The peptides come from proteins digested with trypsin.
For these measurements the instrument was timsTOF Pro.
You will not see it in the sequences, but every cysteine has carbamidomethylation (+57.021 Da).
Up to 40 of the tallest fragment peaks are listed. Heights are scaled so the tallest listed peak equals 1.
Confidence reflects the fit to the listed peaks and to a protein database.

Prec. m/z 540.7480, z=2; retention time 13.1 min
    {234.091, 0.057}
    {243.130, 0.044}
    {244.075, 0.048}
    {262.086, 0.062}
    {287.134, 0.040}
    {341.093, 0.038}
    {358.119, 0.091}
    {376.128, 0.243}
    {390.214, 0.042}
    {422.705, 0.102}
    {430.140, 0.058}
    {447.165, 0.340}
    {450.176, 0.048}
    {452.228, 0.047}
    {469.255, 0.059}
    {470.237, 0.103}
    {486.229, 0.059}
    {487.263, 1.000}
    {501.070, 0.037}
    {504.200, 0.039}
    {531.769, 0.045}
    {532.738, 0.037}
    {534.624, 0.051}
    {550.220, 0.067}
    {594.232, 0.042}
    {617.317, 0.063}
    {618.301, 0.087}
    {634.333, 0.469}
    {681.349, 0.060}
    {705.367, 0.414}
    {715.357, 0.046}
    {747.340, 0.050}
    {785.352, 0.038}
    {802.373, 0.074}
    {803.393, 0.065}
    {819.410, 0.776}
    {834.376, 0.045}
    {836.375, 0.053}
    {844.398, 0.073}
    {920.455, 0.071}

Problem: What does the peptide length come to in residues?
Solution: The peptide is 10 residues long.

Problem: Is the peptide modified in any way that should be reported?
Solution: No.

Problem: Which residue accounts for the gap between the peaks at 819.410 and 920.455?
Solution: Observed 101.045, residue mass 101.048, matched to threonine (T).

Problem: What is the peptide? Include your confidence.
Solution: CTNAFPAGSR
Chance of being right: 0.99
Runners-up: none

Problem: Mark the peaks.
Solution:
234.091 → a2
244.075 → b2-H2O
262.086 → b2
287.134 → internal TNA
358.119 → b3-H2O
376.128 → b3
390.214 → y4
430.140 → b4-NH3
447.165 → b4
469.255 → y5-H2O
470.237 → y5-NH3
487.263 → y5
594.232 → b5
634.333 → y6
705.367 → y7
819.410 → y8
920.455 → y9